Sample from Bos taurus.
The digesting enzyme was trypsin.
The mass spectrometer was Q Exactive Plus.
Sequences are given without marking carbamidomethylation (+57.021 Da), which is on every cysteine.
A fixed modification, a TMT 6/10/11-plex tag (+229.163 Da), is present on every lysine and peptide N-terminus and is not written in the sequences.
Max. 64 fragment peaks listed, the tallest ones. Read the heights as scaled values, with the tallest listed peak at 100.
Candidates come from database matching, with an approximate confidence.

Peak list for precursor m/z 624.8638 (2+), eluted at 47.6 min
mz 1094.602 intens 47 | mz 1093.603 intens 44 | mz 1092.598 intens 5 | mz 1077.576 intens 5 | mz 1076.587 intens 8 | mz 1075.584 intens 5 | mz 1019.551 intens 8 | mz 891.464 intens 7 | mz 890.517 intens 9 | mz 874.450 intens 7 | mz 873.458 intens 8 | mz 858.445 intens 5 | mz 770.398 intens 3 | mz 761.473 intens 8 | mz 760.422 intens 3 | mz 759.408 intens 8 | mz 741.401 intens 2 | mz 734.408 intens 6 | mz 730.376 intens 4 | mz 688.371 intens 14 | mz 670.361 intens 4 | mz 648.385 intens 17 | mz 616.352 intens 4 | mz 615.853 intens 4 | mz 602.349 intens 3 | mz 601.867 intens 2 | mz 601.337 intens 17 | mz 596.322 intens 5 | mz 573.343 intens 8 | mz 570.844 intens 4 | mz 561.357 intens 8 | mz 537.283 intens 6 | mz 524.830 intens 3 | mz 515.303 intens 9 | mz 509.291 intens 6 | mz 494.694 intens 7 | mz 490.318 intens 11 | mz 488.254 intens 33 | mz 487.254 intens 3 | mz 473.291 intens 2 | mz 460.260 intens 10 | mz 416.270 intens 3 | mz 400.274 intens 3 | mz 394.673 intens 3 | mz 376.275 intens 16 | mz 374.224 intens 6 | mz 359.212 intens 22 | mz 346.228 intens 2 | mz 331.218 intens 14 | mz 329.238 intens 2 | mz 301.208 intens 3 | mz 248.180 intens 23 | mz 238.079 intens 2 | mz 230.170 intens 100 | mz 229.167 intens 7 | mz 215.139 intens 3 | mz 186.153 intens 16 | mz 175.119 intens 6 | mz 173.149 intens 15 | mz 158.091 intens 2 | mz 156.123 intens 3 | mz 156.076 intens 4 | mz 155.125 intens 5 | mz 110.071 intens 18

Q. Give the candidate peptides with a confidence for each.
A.
1. EELSANK (99%)

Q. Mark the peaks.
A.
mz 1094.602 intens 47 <?> | mz 1093.603 intens 44 <?> | mz 1092.598 intens 5 <?> | mz 1077.576 intens 5 <?> | mz 1076.587 intens 8 <?> | mz 1075.584 intens 5 <?> | mz 1019.551 intens 8 <?> | mz 891.464 intens 7 <?> | mz 890.517 intens 9 <y6> | mz 874.450 intens 7 <?> | mz 873.458 intens 8 <b6> | mz 858.445 intens 5 <?> | mz 770.398 intens 3 <?> | mz 761.473 intens 8 <y5> | mz 760.422 intens 3 <?> | mz 759.408 intens 8 <b5> | mz 741.401 intens 2 <b5-H2O> | mz 734.408 intens 6 <?> | mz 730.376 intens 4 <?> | mz 688.371 intens 14 <b4> | mz 670.361 intens 4 <b4-H2O> | mz 648.385 intens 17 <y4> | mz 616.352 intens 4 <p-NH3++> | mz 615.853 intens 4 <p-H2O++> | mz 602.349 intens 3 <?> | mz 601.867 intens 2 <?> | mz 601.337 intens 17 <b3> | mz 596.322 intens 5 <?> | mz 573.343 intens 8 <a3> | mz 570.844 intens 4 <?> | mz 561.357 intens 8 <y3> | mz 537.283 intens 6 <?> | mz 524.830 intens 3 <?> | mz 515.303 intens 9 <?> | mz 509.291 intens 6 <?> | mz 494.694 intens 7 <?> | mz 490.318 intens 11 <y2> | mz 488.254 intens 33 <b2> | mz 487.254 intens 3 <?> | mz 473.291 intens 2 <y2-NH3> | mz 460.260 intens 10 <a2> | mz 416.270 intens 3 <?> | mz 400.274 intens 3 <?> | mz 394.673 intens 3 <?> | mz 376.275 intens 16 <y1> | mz 374.224 intens 6 <?> | mz 359.212 intens 22 <b1> | mz 346.228 intens 2 <?> | mz 331.218 intens 14 <a1> | mz 329.238 intens 2 <?> | mz 301.208 intens 3 <?> | mz 248.180 intens 23 <?> | mz 238.079 intens 2 <?> | mz 230.170 intens 100 <intact tag> | mz 229.167 intens 7 <?> | mz 215.139 intens 3 <?> | mz 186.153 intens 16 <?> | mz 175.119 intens 6 <?> | mz 173.149 intens 15 <?> | mz 158.091 intens 2 <?> | mz 156.123 intens 3 <?> | mz 156.076 intens 4 <?> | mz 155.125 intens 5 <?> | mz 110.071 intens 18 <?>

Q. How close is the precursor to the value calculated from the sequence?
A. By calculation the m/z is 624.8636, which means an error of +0.3 ppm.

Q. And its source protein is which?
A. Progesterone immunomodulatory binding factor 1 (PIBF1, A0AAA9SBY9), residues 210 to 216; it is shared, with other genes numbering 4.

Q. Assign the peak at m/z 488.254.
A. The peak at m/z 488.254 is b2: the first 2 residues (EE), charge 1+.